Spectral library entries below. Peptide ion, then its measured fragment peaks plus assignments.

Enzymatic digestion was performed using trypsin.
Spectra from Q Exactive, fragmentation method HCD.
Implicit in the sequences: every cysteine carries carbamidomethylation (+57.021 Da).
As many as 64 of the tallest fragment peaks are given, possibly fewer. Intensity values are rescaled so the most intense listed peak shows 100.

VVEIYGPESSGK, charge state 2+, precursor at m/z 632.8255
91.598 4
96.872 5
102.056 3 E immonium
118.502 3
120.081 4
129.102 6 y1-H2O
136.076 34 Y immonium
143.118 3
147.113 5 y1
171.149 100 a2
175.119 6
181.097 3
197.129 7
199.073 3
199.144 78 b2
201.123 5 VE-CO internal
204.134 2 y2
215.139 13 EI-CO internal
227.103 3 PE internal
229.118 10 VE internal
243.134 8 EI internal
246.181 3
249.160 24 IY-CO internal
263.103 1
277.155 11 IY internal
278.115 1
291.167 5 y3
292.130 4
300.191 2 a3
302.652 1 y6 2+
328.187 65 b3
342.203 8 VEI internal
373.143 1
378.198 12 y4
388.189 4
391.197 1
412.691 7 y8 2+
413.277 5 a4
441.271 10 b4
447.192 1
458.185 1 PESSG internal
469.239 1 y9 2+
477.276 1
491.251 3
505.270 4
558.358 3
604.292 24 y6
615.273 3
661.315 68 y7
663.311 2
687.397 6
806.361 3 y8-H2O
816.447 1
824.378 82 y8
843.413 6
873.474 5
937.463 31 y9
964.436 1
972.464 3
987.514 16
1048.498 9 y10-H2O
1066.505 61 y10
1150.587 2
1165.583 2 y11
How sure: confident, 99%

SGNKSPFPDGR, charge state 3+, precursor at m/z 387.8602
84.081 7 K-NH3 immonium
86.097 100
96.871 4
102.055 6
110.072 6
115.087 8
120.081 19 F immonium
129.102 18
143.118 20
145.061 6 b2
147.113 5
157.134 4
158.093 4 y1-NH3
159.077 12
159.113 4
166.061 3
171.113 8
175.119 28 y1
185.128 4
185.165 15
187.071 7
201.124 13
204.135 8
213.160 4
215.139 29
222.614 17 y4 2+
228.171 3
232.141 45 y2
234.124 4
237.619 5 b5 2+
243.133 15
251.151 10
272.148 8
277.140 5 b6-H2O 2+
286.145 9 b6 2+
289.163 5
317.220 7
337.170 4
345.682 14
347.165 9 y3
350.218 5
350.672 6 b7-H2O 2+
357.192 8
361.219 5
378.717 4
416.263 13
444.220 47 y4
462.273 8
463.276 10
474.231 15 b5
474.303 4
487.323 4
517.297 3
518.304 4
525.280 4
531.289 51
547.309 8
557.306 4
561.320 4
571.286 6 b6
588.369 6
642.322 5
660.331 30
700.337 22 b7-H2O
How sure: confident, 99%